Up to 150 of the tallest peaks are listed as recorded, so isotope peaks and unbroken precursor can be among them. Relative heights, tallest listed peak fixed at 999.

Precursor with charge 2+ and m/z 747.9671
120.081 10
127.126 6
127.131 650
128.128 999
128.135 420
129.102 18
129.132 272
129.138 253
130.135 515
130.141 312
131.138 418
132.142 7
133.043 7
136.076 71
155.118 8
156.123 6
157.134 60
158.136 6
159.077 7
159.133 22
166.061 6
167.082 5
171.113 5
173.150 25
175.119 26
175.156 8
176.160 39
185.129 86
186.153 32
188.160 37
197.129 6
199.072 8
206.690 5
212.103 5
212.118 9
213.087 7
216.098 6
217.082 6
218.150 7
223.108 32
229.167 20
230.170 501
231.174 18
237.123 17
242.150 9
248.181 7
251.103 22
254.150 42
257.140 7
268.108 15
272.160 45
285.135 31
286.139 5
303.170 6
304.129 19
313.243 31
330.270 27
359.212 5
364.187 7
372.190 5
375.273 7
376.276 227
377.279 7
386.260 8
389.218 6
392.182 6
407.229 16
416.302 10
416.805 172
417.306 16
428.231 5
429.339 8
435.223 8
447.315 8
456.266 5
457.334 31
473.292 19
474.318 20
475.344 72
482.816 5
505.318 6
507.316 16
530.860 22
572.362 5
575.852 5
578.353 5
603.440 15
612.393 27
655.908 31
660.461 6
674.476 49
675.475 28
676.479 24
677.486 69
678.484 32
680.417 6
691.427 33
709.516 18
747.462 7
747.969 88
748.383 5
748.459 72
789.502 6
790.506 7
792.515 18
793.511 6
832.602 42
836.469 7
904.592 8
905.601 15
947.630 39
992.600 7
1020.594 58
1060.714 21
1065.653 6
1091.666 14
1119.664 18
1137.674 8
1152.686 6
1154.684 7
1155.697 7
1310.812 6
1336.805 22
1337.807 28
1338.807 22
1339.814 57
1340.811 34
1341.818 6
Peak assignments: {"376.276": "y(1) +K(+229.16)", "475.344": "y(2) +V", "832.602": "y(3) +K(+229.16)", "947.630": "y(4) +D", "474.318": "y(4)++", "1060.714": "y(5) +L", "530.860": "y(5)++", "612.393": "y(6)++ +Y", "1310.812": "y(7) +S", "655.908": "y(7)++", "691.427": "y(8)++ +A", "185.129": "b(2) +LA", "272.160": "b(3) +S", "435.223": "b(4) +Y", "1020.594": "b(7) +LDK(+229.16)", "1119.664": "b(8) +V", "457.334": "y(2)-H2O", "254.150": "b(3)-H2O", "157.134": "a(2)", "407.229": "a(4)", "992.600": "a(7)", "1091.666": "a(8)", "747.969": "precursor++", "364.187": "internal SYL", "392.182": "internal YLD", "572.362": "internal DK(+229.16)V", "136.076": "Y immonium", "230.170": "intact tag", "127.126": "reporter", "127.131": "reporter", "128.128": "reporter", "128.135": "reporter", "129.132": "reporter", "129.138": "reporter", "130.135": "reporter", "130.141": "reporter", "131.138": "reporter", "132.142": "reporter isotope", "158.136": "a(2) isotope", "231.174": "intact tag isotope", "377.279": "y(1) isotope"}
Peptide: LASYLDK(+229.16)VK(+229.16), probability 99%
Theoretical neutral mass: 1493.9223 Da; Explained intensity: 79%; Protein: Keratin, type I cytoskeletal 18 (Krt18, P05784); Position in protein: 83-91; Protein's organism: Mus musculus; Observed mass: 1493.920 Da; Order not shown by the fragments: none

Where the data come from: Sample source (organism): Mus musculus. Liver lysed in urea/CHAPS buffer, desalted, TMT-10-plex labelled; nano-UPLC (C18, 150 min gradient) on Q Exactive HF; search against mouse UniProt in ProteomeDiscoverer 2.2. Recorded for this sample: material: liver. For digestion, trypsin was used. Instrument | Q Exactive HF.